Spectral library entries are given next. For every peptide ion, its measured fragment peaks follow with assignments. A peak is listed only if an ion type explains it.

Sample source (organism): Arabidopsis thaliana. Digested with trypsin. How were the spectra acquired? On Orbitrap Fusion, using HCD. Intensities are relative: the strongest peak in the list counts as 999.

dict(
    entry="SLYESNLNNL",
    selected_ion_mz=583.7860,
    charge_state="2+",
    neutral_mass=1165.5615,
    mz=np.array([86.096, 87.055, 132.102, 136.075, 173.128, 201.123, 202.082, 228.134, 229.093, 229.118, 246.145, 265.119, 293.113, 315.167, 343.161, 364.187, 493.230, 494.188, 562.252, 676.294, 694.304, 789.379, 807.389]),
    intensity=np.array([343, 78, 101, 461, 999, 379, 85, 102, 87, 115, 142, 74, 189, 71, 98, 122, 69, 61, 48, 67, 52, 50, 107]),
    ion=["Imm-L/I", "Imm-N", "y1", "Imm-Y", "a2", "b2", "internal SN", "y2-H2O", "internal NN", "y2-NH3", "y2", "internal YE-CO", "internal YE", "internal SNL", "y3-NH3", "b3", "b4", "internal YESN", "b5-H2O", "b6-H2O", "b6", "b7-H2O", "b7"]
)
Est. probability: 0.99

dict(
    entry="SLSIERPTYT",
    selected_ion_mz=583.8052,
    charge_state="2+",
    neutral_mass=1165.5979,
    mz=np.array([86.096, 120.065, 136.075, 173.128, 201.123, 270.145, 283.129, 288.155, 383.228, 474.742, 481.228, 486.266, 574.802, 637.329, 686.383, 748.362, 766.370, 879.454, 884.481, 948.471, 966.484, 1019.548, 1047.544]),
    intensity=np.array([80, 52, 121, 999, 275, 87, 49, 69, 17, 27, 45, 43, 19, 94, 56, 34, 317, 187, 51, 34, 882, 20, 26]),
    ion=["Imm-L/I", "y1", "Imm-Y", "a2", "b2", "b3-H2O", "y2", "b3", "b4-H2O", "y8-H2O(2+)", "y4", "internal SIER", "precursor-H2O(2+)", "y5", "b6", "y6-H2O", "y6", "y7", "b8", "y8-H2O", "y8", "a9", "b9"]
)
Est. probability: 0.99

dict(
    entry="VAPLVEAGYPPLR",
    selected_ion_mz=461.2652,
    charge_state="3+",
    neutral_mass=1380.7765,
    mz=np.array([102.055, 136.076, 143.118, 171.113, 175.119, 183.149, 211.144, 229.118, 241.658, 268.166, 282.181, 310.213, 353.255, 368.229, 381.250, 385.256, 439.255, 464.297, 465.282, 480.318, 482.308, 510.292, 567.314, 609.360, 645.371, 702.390, 737.417, 773.428, 902.470, 1001.538]),
    intensity=np.array([20, 698, 95, 61, 104, 160, 211, 22, 331, 38, 28, 115, 33, 56, 65, 381, 122, 42, 115, 36, 999, 59, 79, 51, 65, 156, 26, 105, 87, 71]),
    ion=["Imm-E", "Imm-Y", "a2", "b2", "y1", "internal PL-CO", "internal PL", "internal VE", "y4(2+)", "b3", "internal APL", "internal PLV", "a4", "y3-NH3", "b4", "y3", "internal PLVE", "y4-H2O", "y4-NH3", "b5", "y4", "internal PLVEA", "internal PLVEAG", "b6", "y5", "y6", "b8", "y7", "y8", "y9"]
)
Est. probability: 0.99

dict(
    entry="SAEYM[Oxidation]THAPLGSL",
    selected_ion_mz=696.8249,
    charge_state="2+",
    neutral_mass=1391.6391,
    mz=np.array([102.055, 117.066, 131.081, 132.102, 136.075, 145.061, 159.076, 219.134, 258.145, 276.156, 288.119, 310.151, 457.189, 486.294, 557.330, 694.391, 836.325, 843.360, 907.361, 942.458]),
    intensity=np.array([162, 93, 999, 583, 250, 240, 959, 665, 269, 100, 363, 113, 147, 351, 120, 105, 105, 115, 367, 116]),
    ion=["Imm-E", "internal GS-CO", "a2", "y1", "Imm-Y", "internal GS", "b2", "y2", "y3-H2O", "y3", "b3", "internal THA", "internal M[Oxidation]THA", "y5", "y6", "y7", "b7", "b8-CH4SO", "b8", "y9"]
)
Est. probability: 0.99

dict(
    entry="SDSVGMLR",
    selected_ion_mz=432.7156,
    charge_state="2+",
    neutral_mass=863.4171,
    mz=np.array([86.096, 104.053, 158.092, 175.071, 175.119, 203.066, 271.177, 272.088, 288.204, 290.097, 476.266, 575.331, 662.368]),
    intensity=np.array([294, 154, 95, 504, 595, 760, 120, 332, 118, 229, 999, 175, 213]),
    ion=["Imm-L/I", "Imm-M", "y1-NH3", "a2", "y1", "b2", "y2-NH3", "b3-H2O", "y2", "b3", "y4", "y5", "y6"]
)
Est. probability: 0.99